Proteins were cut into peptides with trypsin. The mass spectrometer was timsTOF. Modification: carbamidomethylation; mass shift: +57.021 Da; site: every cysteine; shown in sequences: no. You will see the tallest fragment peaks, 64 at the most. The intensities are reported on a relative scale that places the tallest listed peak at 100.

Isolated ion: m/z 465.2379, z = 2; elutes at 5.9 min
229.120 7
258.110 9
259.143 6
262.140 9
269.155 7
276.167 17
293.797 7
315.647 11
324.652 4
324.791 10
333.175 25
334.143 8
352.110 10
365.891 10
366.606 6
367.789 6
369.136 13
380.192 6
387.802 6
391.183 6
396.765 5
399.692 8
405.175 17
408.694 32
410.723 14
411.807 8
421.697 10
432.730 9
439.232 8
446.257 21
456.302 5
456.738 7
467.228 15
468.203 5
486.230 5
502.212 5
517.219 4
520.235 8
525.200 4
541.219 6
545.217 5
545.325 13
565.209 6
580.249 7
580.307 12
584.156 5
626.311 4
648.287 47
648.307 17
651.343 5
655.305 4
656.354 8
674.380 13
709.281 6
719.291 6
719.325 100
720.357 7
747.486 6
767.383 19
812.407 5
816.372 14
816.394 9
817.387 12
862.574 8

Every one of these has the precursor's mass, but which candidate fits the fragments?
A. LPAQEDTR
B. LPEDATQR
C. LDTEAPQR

Best fit: A

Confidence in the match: secure, 98%
Fragment annotation:
259.143: y2-17
276.167: y2
315.647: y5-18^2
324.652: y5^2
399.692: y7-18^2
408.694: y7^2
520.235: y4
648.287: y5
719.325: y6
816.394: y7